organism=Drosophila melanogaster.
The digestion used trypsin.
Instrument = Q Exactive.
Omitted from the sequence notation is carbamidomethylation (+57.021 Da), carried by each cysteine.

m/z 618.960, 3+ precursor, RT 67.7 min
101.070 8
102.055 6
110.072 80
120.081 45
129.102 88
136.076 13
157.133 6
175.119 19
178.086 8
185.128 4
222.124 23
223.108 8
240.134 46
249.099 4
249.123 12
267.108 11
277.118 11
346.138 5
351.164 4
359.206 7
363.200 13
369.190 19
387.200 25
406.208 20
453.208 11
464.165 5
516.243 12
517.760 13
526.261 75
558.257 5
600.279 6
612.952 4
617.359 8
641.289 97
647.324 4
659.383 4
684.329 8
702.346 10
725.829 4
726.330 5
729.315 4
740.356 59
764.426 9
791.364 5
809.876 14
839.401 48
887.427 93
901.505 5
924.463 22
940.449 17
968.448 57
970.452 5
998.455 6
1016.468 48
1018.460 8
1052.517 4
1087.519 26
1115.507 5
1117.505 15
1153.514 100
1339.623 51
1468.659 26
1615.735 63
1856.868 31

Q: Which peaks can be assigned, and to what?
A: 101.070 -> Imm-Q, 102.055 -> Imm-E, 110.072 -> Imm-H, 120.081 -> Imm-F, 136.076 -> Imm-Y, 175.119 -> y1, 222.124 -> b2-H2O, 223.108 -> b2-NH3, 240.134 -> b2, 249.099 -> internal HE-H2O, 249.123 -> internal FE-CO, 267.108 -> internal HE, 277.118 -> internal FE, 359.206 -> a3, 363.200 -> y3, 369.190 -> b3-H2O, 387.200 -> b3, 453.208 -> internal ESVH, 516.243 -> b4, 526.261 -> y4, 558.257 -> b9 2+, 612.952 -> precursor-H2O 3+, 641.289 -> y5, 684.329 -> b6-H2O, 702.346 -> b6, 725.829 -> y12-H2O 2+, 726.330 -> y12-NH3 2+, 740.356 -> y6, 839.401 -> b7, 887.427 -> y7, 940.449 -> a8, 968.448 -> b8, 998.455 -> y8-H2O, 1016.468 -> y8, 1087.519 -> a9, 1115.507 -> b9, 1153.514 -> y9, 1339.623 -> y11, 1468.659 -> y12, 1615.735 -> y13

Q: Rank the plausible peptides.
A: {"[Gln->pyro-Glu]-QKFESVHEFVDYTSR": "99%"}
Another precursor seems to contribute: LAQCFDLLTR, 2+, precursor 618.82. Ions: 185.128 -> b2, 617.359 -> y5, 764.426 -> y6, 924.463 -> y7, 1052.517 -> y8